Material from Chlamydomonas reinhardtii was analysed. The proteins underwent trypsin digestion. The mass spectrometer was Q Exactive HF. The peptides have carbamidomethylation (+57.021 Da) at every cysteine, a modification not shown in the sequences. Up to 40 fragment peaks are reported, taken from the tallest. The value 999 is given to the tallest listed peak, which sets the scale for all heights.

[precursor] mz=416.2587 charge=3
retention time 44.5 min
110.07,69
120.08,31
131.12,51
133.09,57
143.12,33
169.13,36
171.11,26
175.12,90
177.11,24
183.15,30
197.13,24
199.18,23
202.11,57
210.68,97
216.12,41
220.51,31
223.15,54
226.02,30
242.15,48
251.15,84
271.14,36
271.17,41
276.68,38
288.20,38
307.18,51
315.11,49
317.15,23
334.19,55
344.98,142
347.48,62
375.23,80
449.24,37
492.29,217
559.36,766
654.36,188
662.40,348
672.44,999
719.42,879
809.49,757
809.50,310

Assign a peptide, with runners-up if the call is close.
LQPVHLALSLR (confidence 99%)

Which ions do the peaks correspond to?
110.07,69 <imm(H)>
120.08,31 <unknown>
131.12,51 <unknown>
133.09,57 <unknown>
143.12,33 <unknown>
169.13,36 <internal PV-CO>
171.11,26 <unknown>
175.12,90 <y(1)>
177.11,24 <unknown>
183.15,30 <unknown>
197.13,24 <internal PV>
199.18,23 <unknown>
202.11,57 <unknown>
210.68,97 <unknown>
216.12,41 <unknown>
220.51,31 <unknown>
223.15,54 <internal HL-CO>
226.02,30 <unknown>
242.15,48 <b(2)>
251.15,84 <internal HL>
271.14,36 <unknown>
271.17,41 <y(2)-NH3>
276.68,38 <unknown>
288.20,38 <y(2)>
307.18,51 <unknown>
315.11,49 <unknown>
317.15,23 <unknown>
334.19,55 <internal PVH>
344.98,142 <unknown>
347.48,62 <unknown>
375.23,80 <y(3)>
449.24,37 <unknown>
492.29,217 <unknown>
559.36,766 <y(5)>
654.36,188 <unknown>
662.40,348 <unknown>
672.44,999 <y(6)>
719.42,879 <unknown>
809.49,757 <unknown>
809.50,310 <y(7)>

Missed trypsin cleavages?
Missed cleavages: none.

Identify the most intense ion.
m/z 672.44: y(6), the last 6 residues (LALSLR), charge 1+.

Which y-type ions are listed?
y1, y2, y3, y5, y6 and y7.

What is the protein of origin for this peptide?
Coatomer subunit alpha (CHLRE_13g565850v5, A0A2K3CZA0), residues 1116 to 1126.